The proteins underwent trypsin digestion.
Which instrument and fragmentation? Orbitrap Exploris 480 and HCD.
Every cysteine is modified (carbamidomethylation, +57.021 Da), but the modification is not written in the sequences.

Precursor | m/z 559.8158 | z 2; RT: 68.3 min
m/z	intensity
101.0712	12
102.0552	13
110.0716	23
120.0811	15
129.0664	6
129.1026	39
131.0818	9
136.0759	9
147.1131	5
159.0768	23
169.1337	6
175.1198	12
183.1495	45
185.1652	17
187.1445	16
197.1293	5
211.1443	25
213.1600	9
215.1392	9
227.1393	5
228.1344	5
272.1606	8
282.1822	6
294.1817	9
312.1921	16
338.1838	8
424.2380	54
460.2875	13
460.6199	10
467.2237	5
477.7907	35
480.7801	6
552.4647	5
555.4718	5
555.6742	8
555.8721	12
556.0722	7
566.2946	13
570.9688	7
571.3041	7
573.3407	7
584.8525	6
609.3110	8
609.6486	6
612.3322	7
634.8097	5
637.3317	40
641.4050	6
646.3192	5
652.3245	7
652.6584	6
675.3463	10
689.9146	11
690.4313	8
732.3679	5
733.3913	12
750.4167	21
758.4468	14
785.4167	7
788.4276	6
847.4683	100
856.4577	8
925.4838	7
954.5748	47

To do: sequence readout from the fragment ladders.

Precursor m/z 559.8158, charge 2+, neutral mass 1117.617 Da.

Reading from the C-terminal end, the y series starts at water plus a proton (19.018):
y1 175.1198: +156.1020 = R
y2 338.1838: +163.0640 = Y
y3 467.2237: +129.0399 = E
y4 566.2946: +99.0709 = V
y5 637.3317: +71.0371 = A
y6 750.4167: +113.0850 = L/I
y7 847.4683: +97.0516 = P
From the last y ion up to MH+: 271.16 = an unassigned stretch

b ladder, read from the N-terminal end, beginning with a proton (1.007):
b2 159.0768: +158.0695 = a gap that may be A + S, or G + T (this step gives no order)
b3 272.1606: +113.0838 = L/I

These steps get as far as [158.0695 Da]LPLAVEYR, leaving the gaps open. L stands for leucine or isoleucine, which have the same mass.

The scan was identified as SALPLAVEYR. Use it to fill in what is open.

158.0695 = SA (calculated 158.069)
Calculated mass 1117.613 Da; observed 1117.617 Da.

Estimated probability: 0.99
Fragment matches: Imm-E at 102.0552; a2 at 131.0818; Imm-Y at 136.0759; b2 at 159.0768; y1 at 175.1198; b3 at 272.1606; internal-ALP at 282.1822; y2 at 338.1838; y7²⁺ at 424.2380; y3 at 467.2237; y8²⁺ at 480.7801; y4 at 566.2946; y5 at 637.3317; y6-NH3 at 733.3913; y6 at 750.4167; y7 at 847.4683